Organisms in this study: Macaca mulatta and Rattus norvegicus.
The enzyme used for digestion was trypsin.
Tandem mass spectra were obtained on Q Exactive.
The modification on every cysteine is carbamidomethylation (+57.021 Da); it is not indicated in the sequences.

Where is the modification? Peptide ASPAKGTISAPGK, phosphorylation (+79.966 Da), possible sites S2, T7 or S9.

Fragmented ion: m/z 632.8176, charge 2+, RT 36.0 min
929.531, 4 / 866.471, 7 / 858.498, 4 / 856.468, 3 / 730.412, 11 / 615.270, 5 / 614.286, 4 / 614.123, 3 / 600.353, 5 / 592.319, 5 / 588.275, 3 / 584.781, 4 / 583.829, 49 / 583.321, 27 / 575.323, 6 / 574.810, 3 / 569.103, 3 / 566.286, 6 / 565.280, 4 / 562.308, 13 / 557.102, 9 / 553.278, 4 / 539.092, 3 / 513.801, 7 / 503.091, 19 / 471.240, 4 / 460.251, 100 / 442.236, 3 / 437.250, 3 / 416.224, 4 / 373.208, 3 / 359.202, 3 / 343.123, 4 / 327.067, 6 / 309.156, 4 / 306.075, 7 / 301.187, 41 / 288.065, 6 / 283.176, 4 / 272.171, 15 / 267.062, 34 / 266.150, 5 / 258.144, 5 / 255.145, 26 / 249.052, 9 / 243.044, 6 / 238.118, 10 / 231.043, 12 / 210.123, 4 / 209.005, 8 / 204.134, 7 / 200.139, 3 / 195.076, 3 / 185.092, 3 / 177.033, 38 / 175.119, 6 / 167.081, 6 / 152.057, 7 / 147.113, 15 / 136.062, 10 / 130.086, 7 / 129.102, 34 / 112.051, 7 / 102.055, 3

Supporting ion data: y11^2+ at 513.801, y8 at 730.412 and y10 at 929.531. Fit: S2, not T7. Fits S2, not S9: y11^2+ at 513.801, y8 at 730.412 and y10 at 929.531. The modification sits at S2, so the peptide is AS[Phospho]PAKGTISAPGK.

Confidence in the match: firm, 99%
Ion assignments: [(129.10, "y1-H2O"), (130.09, "y1-NH3"), (147.11, "y1"), (204.13, "y2"), (238.12, "b3-H3PO4"), (283.18, "y3-H2O"), (301.19, "y3"), (309.16, "b4-H3PO4"), (373.21, "int. TISA"), (437.25, "b5-H3PO4"), (442.24, "y5-NH3"), (513.80, "y11^2+"), (583.83, "precursor-H3PO4^2+"), (730.41, "y8"), (858.50, "y9"), (866.47, "b10-H3PO4"), (929.53, "y10")]